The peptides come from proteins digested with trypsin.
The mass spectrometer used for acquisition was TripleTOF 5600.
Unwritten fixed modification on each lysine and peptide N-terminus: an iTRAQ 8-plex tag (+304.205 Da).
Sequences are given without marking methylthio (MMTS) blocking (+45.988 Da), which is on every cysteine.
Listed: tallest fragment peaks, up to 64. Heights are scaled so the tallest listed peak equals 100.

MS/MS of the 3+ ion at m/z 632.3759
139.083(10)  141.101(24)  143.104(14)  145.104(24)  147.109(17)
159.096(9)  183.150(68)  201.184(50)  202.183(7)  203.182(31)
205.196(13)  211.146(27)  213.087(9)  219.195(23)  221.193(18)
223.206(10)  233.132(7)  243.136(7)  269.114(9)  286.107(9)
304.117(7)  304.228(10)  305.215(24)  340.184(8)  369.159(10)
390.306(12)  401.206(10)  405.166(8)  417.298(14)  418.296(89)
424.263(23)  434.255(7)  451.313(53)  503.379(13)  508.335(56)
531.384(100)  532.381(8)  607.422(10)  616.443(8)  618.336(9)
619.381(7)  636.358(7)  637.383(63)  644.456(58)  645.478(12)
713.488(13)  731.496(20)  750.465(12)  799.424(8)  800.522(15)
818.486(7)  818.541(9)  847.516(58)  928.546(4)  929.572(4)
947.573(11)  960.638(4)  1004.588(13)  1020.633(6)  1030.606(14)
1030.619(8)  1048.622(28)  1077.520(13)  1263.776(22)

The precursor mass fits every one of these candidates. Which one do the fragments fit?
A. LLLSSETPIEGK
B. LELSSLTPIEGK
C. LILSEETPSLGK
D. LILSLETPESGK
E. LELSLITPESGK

Candidate A. Matched b and y ions: 13 for A, 9 for B, 6 for C, 6 for D and 3 for E.

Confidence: high, 90%
Explained peaks: int PI-CO 183.150 | int PI 211.146 | int IE 243.136 | whole tag 305.215 | int PIE 340.184 | a1 390.306 | b1 418.296 | y5(2+) 424.263 | y1 451.313 | a2 503.379 | y2 508.335 | b2 531.384 | y3-H2O 619.381 | y3 637.383 | b3 644.456 | b4-H2O 713.488 | b4 731.496 | y4 750.465 | b5-H2O 800.522 | b5 818.541 | y5 847.516 | b6-H2O 929.572 | b6 947.573 | b7-H2O 1030.606 | b7 1048.622